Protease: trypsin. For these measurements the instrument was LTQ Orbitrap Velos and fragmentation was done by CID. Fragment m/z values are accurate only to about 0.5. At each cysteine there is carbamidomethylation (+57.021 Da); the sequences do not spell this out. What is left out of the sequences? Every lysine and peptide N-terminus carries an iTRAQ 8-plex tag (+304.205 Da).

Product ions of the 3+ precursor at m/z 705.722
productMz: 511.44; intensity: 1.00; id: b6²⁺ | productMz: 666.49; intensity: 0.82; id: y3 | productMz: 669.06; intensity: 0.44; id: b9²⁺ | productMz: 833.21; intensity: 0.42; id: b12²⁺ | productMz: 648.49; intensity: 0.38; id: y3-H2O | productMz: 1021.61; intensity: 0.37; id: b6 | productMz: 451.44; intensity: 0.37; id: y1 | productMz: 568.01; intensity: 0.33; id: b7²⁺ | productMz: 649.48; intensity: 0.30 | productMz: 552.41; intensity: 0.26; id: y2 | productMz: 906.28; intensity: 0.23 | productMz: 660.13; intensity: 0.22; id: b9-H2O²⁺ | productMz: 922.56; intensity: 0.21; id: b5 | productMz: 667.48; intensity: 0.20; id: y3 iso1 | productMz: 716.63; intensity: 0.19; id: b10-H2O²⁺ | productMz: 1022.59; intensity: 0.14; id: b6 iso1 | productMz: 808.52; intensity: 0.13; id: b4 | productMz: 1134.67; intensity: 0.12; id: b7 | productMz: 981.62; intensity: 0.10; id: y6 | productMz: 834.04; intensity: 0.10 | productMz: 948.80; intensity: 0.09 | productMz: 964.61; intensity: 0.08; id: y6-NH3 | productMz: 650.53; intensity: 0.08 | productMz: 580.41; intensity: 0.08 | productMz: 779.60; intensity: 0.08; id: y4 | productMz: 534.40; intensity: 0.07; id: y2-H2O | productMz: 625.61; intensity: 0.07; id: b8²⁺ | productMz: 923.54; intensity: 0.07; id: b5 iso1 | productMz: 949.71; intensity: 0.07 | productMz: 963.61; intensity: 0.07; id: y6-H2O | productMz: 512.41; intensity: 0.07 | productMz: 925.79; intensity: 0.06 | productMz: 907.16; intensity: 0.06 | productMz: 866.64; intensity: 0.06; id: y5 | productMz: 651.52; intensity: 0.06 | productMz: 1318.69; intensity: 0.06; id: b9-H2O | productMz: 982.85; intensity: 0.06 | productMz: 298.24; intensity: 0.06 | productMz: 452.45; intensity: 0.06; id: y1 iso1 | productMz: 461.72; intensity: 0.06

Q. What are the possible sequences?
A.
1. NM(+15.99)ELNVLDSLNTK (99%)

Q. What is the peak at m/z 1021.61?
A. Ion b6 is the peak at m/z 1021.61: the first 6 residues (NMELNV), charge 1+.

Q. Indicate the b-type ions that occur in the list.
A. b4, b5, b6, b7, b8, b9 and b12.

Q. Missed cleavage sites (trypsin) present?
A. There are none.